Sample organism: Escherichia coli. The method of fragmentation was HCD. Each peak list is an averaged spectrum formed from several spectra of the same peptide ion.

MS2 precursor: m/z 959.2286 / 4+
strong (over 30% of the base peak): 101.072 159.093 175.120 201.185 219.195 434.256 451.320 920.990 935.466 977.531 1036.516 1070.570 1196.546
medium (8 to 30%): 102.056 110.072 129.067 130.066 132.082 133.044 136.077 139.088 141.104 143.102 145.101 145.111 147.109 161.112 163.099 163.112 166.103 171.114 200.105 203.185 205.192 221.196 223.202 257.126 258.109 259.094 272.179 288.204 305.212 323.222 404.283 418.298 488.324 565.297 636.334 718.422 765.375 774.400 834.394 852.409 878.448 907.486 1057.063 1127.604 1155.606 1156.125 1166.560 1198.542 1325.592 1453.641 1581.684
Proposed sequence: [iTRAQ8plex]-EMAESVTNPQRPPVIWIGAQEC[Carbamidomethyl]TGC[Carbamidomethyl]TESLLR 99%
Modifications: an iTRAQ 8-plex tag on the N-terminus, carbamidomethylation on C22 and carbamidomethylation on C25
Monoisotopic mass: 3832.8853 Da
Bond coverage: 22 of 30
Species: Escherichia coli
Annotation: [(101.072, "immonium Q"), (102.056, "immonium E"), (129.067, "int. GA"), (133.044, "immonium C(cam)"), (159.093, "immonium W"), (171.114, "int. IG"), (175.120, "y1"), (200.105, "int. AQ"), (257.126, "int. GAQ"), (258.109, "int. QE"), (288.204, "y2"), (305.212, "tag ion"), (434.256, "b1"), (488.324, "y4"), (565.297, "b2"), (636.334, "b3"), (718.422, "y6"), (765.375, "b4"), (774.400, "b11++"), (834.394, "b5-H2O"), (852.409, "b5"), (878.448, "y7"), (920.990, "b14++"), (935.466, "y8"), (977.531, "b15++"), (1036.516, "y9"), (1070.570, "b16++"), (1155.606, "b18++"), (1156.125, "b18++ isotope"), (1166.560, "b8"), (1196.546, "y10"), (1325.592, "y11"), (1453.641, "y12"), (1581.684, "y14")]